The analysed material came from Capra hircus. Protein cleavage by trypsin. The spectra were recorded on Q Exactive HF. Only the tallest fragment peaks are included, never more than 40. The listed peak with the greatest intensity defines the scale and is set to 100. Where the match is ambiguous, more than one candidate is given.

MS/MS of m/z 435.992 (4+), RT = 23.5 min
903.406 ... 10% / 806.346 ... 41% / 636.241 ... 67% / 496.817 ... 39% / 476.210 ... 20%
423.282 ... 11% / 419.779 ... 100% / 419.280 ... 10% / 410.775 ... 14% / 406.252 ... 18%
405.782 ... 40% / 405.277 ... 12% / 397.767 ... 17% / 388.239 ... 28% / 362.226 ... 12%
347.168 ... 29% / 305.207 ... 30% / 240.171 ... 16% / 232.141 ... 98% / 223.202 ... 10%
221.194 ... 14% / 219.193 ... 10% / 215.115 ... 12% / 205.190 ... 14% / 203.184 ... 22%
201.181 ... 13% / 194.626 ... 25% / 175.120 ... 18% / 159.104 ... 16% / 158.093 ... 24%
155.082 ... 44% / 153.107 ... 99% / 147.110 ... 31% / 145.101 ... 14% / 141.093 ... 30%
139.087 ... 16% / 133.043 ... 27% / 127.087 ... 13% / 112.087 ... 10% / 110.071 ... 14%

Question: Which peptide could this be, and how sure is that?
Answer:
* (itraq8)-TK(itraq8)PGIC(cam)EN(deam)GR, 99%

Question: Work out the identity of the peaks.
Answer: 175.120 is y1, 232.141 is y2, 347.168 is y3, 476.210 is y4, 636.241 is y5, 806.346 is y7, 903.406 is y8, 406.252 is b1, 419.779 is b2²⁺, 496.817 is b4²⁺, 158.093 is y1-NH3, 215.115 is y2-NH3, 410.775 is b2-H2O²⁺, 127.087 is PG-CO internal, 155.082 is PG internal, 112.087 is immonium R-NH3, 133.043 is immonium C(cam)

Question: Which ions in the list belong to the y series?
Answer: y1, y2, y3, y4, y5, y7 and y8.